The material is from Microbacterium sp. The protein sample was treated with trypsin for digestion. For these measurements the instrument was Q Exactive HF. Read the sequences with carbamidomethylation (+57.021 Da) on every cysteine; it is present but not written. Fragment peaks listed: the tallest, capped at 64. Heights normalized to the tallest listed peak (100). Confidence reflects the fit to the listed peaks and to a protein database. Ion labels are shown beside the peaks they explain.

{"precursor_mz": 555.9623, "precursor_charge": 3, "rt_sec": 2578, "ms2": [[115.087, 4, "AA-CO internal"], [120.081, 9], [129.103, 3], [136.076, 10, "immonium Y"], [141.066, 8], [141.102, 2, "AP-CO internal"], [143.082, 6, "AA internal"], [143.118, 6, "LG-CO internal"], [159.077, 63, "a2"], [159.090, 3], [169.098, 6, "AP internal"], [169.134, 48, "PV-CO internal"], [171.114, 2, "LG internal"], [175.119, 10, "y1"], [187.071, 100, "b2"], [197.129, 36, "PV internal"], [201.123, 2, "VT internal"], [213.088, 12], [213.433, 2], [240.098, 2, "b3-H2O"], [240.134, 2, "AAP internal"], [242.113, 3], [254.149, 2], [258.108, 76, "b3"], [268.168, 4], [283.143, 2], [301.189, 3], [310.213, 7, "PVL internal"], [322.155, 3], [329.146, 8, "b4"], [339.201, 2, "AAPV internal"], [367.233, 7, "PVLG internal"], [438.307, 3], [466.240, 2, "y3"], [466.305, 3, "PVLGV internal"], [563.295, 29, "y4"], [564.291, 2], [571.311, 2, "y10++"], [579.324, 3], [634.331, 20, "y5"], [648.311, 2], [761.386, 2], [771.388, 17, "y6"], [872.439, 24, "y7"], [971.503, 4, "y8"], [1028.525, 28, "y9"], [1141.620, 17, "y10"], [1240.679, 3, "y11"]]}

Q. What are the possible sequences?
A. DAAAPVLGVTHAPYQR
Confidence in the match: 0.99

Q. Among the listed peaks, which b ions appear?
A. b2, b3 and b4.